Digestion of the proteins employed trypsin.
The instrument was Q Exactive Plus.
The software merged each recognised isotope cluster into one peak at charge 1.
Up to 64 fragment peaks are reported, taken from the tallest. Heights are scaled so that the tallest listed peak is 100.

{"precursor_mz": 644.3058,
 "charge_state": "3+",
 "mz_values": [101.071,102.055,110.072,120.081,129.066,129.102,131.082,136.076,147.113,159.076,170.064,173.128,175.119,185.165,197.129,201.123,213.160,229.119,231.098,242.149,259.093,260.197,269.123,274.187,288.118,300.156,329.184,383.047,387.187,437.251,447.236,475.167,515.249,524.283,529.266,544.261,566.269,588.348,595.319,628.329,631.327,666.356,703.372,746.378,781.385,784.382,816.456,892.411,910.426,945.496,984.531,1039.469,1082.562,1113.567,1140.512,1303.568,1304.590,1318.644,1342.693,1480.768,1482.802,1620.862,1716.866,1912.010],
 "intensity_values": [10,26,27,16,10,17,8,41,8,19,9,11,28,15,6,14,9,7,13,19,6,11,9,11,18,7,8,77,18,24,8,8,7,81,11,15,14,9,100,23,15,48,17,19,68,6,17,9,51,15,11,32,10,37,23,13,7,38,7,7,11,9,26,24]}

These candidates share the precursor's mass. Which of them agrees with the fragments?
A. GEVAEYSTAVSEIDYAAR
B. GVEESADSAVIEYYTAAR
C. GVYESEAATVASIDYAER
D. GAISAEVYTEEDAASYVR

It's D: GAISAEVYTEEDAASYVR. Series b and y, matched ions: 1 for A, 1 for B, 1 for C and 16 for D.

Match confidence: 0.99
Fragment assignments:
101.071: a2
102.055: immonium E
129.066: b2
131.082: int SA-CO
136.076: immonium Y
159.076: int SA
173.128: int IS-CO
175.119: y1
201.123: int IS
229.119: int EV
231.098: int TE
242.149: b3
259.093: int EE
274.187: y2
288.118: int SAE
300.156: int AEV
329.184: b4
387.187: int SAEV
437.251: y3
475.167: int TEED
524.283: y4
529.266: b6
595.319: y5
628.329: b7
666.356: y6
781.385: y7
892.411: y8-H2O
910.426: y8
1039.469: y9
1140.512: y10
1303.568: y11